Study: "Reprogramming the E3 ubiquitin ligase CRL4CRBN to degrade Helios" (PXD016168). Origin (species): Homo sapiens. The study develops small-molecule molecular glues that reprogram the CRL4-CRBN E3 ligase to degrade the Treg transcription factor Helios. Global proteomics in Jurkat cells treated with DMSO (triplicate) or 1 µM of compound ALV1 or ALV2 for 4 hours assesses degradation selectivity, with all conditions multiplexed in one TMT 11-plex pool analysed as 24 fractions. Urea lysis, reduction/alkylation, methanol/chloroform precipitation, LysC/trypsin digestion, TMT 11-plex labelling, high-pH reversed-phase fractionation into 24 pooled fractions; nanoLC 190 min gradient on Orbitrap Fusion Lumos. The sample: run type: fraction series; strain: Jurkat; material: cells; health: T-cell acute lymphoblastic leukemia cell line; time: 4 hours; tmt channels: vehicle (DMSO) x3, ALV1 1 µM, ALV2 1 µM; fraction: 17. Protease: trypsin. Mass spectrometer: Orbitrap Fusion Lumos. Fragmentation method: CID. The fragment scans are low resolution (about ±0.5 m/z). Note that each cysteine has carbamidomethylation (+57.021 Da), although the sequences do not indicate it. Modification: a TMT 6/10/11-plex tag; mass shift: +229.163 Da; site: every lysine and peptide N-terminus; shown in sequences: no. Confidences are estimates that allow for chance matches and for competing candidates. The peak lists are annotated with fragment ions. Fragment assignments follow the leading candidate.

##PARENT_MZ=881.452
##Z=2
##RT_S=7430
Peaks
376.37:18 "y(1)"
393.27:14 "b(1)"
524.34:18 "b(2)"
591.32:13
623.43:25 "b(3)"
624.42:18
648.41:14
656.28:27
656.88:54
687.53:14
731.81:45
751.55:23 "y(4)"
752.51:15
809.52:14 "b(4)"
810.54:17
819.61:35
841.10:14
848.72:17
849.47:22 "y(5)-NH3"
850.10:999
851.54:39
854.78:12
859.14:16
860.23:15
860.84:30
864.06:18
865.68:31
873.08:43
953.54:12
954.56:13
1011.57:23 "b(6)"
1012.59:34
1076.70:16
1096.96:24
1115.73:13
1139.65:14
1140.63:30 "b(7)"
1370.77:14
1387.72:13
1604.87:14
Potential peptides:
1. YMVWSDEM(ox)VK (high)
PTMs: oxidation on M8
Matched intensity: 10%
Bonds covered: 7 of 9
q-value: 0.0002
Protein match: GDP-fucose protein O-fucosyltransferase 1 (POFUT1, Q9H488)
Protein's organism: Homo sapiens
Precursor neutral mass: 1760.889 Da
Residues the ladder does not order: S5-D6, M8-V9